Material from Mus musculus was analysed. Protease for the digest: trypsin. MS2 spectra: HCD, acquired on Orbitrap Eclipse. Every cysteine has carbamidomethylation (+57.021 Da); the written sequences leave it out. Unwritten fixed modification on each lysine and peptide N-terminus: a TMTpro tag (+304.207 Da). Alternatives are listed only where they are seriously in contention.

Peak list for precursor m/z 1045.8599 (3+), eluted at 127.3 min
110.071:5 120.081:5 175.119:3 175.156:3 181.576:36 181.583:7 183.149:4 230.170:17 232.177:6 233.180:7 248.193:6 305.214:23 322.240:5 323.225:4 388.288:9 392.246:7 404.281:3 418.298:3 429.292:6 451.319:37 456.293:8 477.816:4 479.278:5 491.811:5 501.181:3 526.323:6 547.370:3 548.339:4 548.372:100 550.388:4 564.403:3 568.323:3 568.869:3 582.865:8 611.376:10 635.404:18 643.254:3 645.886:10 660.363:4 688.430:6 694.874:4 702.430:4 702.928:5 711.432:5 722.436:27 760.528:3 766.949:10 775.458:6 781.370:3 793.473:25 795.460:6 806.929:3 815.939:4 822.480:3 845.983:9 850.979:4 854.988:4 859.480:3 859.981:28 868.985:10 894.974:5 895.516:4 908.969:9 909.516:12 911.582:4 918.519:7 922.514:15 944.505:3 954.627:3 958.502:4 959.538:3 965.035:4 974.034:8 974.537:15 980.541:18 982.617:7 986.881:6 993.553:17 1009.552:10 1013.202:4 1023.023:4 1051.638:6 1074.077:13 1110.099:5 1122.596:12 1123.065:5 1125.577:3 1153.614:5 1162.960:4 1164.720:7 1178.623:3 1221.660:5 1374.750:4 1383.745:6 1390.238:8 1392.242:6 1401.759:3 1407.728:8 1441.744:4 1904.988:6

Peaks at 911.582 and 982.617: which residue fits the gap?
The separation is 71.035, consistent with alanine (A) at residue mass 71.037.

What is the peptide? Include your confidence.
SSKAS(ph)LGS(ph)LEGEVEAEASSPK (99%)

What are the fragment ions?
tag ion 305.214
b1 392.246
y1 451.319
b3++ 456.293
b2 479.278
b4++ 491.811
b5-H3PO4++ 526.323
y2 548.372
b6-H3PO4++ 582.865
b7-H3PO4++ 611.376
y3 635.404
b7++ 660.363
b8-H3PO4++ 694.874
y4 722.436
y5-H2O 775.458
y5 793.473
b10-H3PO4++ 815.939
b12-H3PO4++ 908.969
b3 911.582
y6 922.514
a4 954.627
b13-H3PO4++ 958.502
b4 982.617
y7 993.553
p-H3PO4+++ 1013.202
b14-H3PO4++ 1023.023
b5-H3PO4 1051.638
y8 1122.596
b16-H3PO4++ 1123.065
b6-H3PO4 1164.720
y9 1221.660
y11 1407.728

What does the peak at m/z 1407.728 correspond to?
m/z 1407.728 is due to y11, that is, the last 11 residues (GEVEAEASSPK), charge 1+.

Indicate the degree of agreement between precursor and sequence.
The error is -0.9 ppm, given a calculated m/z of 1045.8608.